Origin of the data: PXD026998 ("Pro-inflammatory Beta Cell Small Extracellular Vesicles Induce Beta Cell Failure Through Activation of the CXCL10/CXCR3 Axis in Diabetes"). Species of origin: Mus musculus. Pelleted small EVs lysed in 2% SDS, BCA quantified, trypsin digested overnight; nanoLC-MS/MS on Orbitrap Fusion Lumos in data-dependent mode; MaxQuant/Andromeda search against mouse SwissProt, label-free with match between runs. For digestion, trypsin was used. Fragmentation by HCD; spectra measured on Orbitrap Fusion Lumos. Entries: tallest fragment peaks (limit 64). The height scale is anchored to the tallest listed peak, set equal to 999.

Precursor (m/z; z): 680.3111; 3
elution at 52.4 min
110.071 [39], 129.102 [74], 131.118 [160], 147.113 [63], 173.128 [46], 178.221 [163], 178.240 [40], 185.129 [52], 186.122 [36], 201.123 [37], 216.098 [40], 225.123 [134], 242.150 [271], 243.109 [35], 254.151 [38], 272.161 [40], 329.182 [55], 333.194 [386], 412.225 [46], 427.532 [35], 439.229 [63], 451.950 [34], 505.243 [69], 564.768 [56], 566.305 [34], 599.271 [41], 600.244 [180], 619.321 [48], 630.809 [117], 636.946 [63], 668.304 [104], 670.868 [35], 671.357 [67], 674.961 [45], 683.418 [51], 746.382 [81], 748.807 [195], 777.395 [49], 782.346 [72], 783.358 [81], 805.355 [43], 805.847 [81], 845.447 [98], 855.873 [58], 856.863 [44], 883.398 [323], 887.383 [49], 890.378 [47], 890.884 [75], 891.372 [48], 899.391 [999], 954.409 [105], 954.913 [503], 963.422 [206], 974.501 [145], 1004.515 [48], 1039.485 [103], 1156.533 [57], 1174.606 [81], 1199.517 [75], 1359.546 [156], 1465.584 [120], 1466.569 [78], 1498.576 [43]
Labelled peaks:
147.113 → y1 +K
333.194 → y2 +W
505.243 → y4 +GD
668.304 → y5 +Y
782.346 → y6 +N
883.398 → y7 +T
1039.485 → y9 +GV
1199.517 → y10 +C(cam)
1359.546 → y11 +C(cam)
748.807 → y12^2 +H
805.355 → y13^2 +L
855.873 → y14^2 +T
899.391 → y15^2 +S
963.422 → y16^2 +Q
242.150 → b2 +IQ
329.182 → b3 +S
1156.533 → b10
129.102 → y1-18
216.098 → y3-17^2
890.378 → y15-18^2
890.884 → y15-17^2
954.409 → y16-18^2
954.913 → y16-17^2
225.123 → b2-17
173.128 → internal VT-28
201.123 → internal VT
439.229 → internal STLH
110.071 → imm H
Best hit: IQSTLHC(cam)C(cam)GVTNYGDWK
Estimated confidence: confident, 99%
Mods: carbamidomethylation on C7 and carbamidomethylation on C8
Precursor mass error: +3.8 ppm
Share of listed intensity explained: 64%
Bonds covered: 14 of 16
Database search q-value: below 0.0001
Species: Mus musculus
Residues the ladder does not order: G9-V10, G14-D15